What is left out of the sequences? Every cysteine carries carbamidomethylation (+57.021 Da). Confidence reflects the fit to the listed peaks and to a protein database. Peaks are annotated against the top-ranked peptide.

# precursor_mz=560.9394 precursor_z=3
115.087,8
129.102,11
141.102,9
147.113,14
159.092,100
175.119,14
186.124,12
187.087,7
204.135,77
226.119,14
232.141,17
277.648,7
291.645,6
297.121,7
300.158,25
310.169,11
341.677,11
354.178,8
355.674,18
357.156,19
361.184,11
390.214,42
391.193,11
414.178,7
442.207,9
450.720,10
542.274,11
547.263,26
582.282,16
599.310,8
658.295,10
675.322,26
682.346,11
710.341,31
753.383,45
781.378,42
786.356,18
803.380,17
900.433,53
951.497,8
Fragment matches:
- y(1), 175.119
- y(2), 232.141
- y(3), 361.184
- y(4), 547.263
- y(5), 675.322
- y(6), 803.380
- y(7), 900.433
- y(7)(2+), 450.720
- b(5), 582.282
- b(5)(2+), 291.645
- b(6), 710.341
- b(6)(2+), 355.674
- b(7), 781.378
- b(7)(2+), 391.193
- y(5)-17, 658.295
- y(6)-17, 786.356
- y(7)-17(2+), 442.207
- a(2), 141.102
- a(6), 682.346
- a(7), 753.383
- internal PQ, 226.119
- internal PQQ, 354.178
- Imm-W, 159.092
Match: APRPCQAPQQWEGR
Probability correct: 0.99
Mods: only the fixed ones; Theoretical neutral mass: 1679.7951 Da; Error: +0.8 ppm; Bond coverage: 9 of 13; Taxon: Homo sapiens; Precursor neutral mass: 1679.796 Da

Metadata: The sample was sourced from Homo sapiens. Recorded for this sample: clinical group: histologically normal; time: adult; material: pancreas; extract: basic reversed-phase peptide fractionation; method: basic reversed-phase fractionation, LTQ Orbitrap Elite; fraction: 21. Fragmentation type: HCD.